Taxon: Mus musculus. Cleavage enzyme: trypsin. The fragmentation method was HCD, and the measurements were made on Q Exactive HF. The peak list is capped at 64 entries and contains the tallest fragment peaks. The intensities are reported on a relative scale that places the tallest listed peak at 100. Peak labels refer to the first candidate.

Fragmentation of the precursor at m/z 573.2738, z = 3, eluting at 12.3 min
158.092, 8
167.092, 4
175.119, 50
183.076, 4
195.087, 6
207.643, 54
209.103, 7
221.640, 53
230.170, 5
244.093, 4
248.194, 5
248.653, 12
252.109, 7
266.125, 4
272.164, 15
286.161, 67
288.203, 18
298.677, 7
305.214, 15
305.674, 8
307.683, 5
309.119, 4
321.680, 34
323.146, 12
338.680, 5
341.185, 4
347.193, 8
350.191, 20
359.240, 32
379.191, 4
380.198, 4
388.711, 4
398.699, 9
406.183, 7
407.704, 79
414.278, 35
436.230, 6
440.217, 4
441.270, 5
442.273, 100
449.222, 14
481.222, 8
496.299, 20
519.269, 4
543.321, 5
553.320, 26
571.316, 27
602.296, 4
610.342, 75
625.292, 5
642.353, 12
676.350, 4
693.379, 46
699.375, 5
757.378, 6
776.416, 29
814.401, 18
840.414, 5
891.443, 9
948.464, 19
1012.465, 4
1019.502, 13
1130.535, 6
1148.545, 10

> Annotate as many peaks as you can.
175.119 is y1; 288.203 is y2; 359.240 is y3; 496.299 is y4; 248.653 is y4²⁺; 553.320 is y5; 610.342 is y6; 305.674 is y6²⁺; 757.378 is y7; 379.191 is y7²⁺; 442.273 is b1; 221.640 is b1²⁺; 571.316 is b2; 286.161 is b2²⁺; 642.353 is b3; 321.680 is b3²⁺; 699.375 is b4; 350.191 is b4²⁺; 814.401 is b5; 407.704 is b5²⁺; 481.222 is b6²⁺; 158.092 is y1-NH3; 693.379 is y7-CH4SO; 347.193 is y7-CH4SO²⁺; 840.414 is y8-CH4SO; 1012.465 is y10-CH4SO; 341.185 is b4-H2O²⁺; 398.699 is b5-H2O²⁺; 414.278 is a1; 543.321 is a2; 167.092 is int(GH-CO); 195.087 is int(GH); 209.103 is int(HA); 244.093 is int(AGD); 252.109 is int(GGH); 266.125 is int(GHA); 323.146 is int(GGHA); 305.214 is intact tag

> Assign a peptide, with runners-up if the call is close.
#1 [TMTpro]-HEAGDM[Oxidation]M[Oxidation]GGHAIR	0.99

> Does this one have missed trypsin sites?
Missed sites: 0.

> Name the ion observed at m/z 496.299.
m/z 496.299 = y4; the last 4 residues (HAIR), charge 1+.

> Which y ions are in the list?
y1, y2, y3, y4, y5, y6 and y7.

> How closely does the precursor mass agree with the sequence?
The calculated m/z is 573.2738, so the error is -0.1 ppm.